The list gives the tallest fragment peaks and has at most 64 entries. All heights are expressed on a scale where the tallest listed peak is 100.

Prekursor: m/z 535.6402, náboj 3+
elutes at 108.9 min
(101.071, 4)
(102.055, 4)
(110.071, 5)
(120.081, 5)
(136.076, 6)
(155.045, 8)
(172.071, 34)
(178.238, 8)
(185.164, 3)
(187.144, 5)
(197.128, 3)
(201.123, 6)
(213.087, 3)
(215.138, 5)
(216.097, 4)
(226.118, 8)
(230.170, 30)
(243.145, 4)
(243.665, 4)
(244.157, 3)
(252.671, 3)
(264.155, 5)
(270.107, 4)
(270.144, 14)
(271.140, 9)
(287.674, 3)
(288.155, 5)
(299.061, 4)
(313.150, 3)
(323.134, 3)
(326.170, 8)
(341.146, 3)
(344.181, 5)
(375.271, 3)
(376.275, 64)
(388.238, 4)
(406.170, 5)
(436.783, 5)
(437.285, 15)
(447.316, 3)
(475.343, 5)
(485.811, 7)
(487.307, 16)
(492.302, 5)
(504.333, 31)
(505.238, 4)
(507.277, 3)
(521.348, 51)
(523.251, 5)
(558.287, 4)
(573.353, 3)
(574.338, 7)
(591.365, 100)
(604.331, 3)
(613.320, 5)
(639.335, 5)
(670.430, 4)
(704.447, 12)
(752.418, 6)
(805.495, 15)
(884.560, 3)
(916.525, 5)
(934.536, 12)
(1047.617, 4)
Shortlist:
#1 GNVSTVIETISQK(tmt) (0.99)
Modifications: a TMT 6/10/11-plex tag on K13
Chemical formula: C66[13C]4H122N17[15N]O24
Precursor error: +0.2 ppm
Explained intensity: 68%
Bonds covered: 9 of 12
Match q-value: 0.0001
Species: Felis catus
Residues the ladder does not order: G1-N2, S4-V6
Peaks accounted for:
376.275,y_1
504.333,y_2
252.671,y_2++
591.365,y_3
704.447,y_4
805.495,y_5
934.536,y_6
1047.617,y_7
172.071,b_2
271.140,b_3
558.287,b_6
487.307,y_2-NH3
244.157,y_2-NH3++
573.353,y_3-H2O
574.338,y_3-NH3
287.674,y_3-NH3++
916.525,y_6-H2O
155.045,b_2-NH3
341.146,b_4-NH3
243.145,a_3
187.144,internal-TI-CO
197.128,internal-TI-H2O
201.123,internal-TV
215.138,internal-TI
216.097,internal-SQ
270.144,internal-VST-H2O
288.155,internal-VST
326.170,internal-IET-H2O
344.181,internal-IET
101.071,immonium Q
102.055,immonium E
230.170,cleaved tag

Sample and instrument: The biological material was derived from Felis catus. The sample: material: kidney cortex. The digestion used trypsin. Tandem mass spectra were obtained on Orbitrap Fusion Lumos.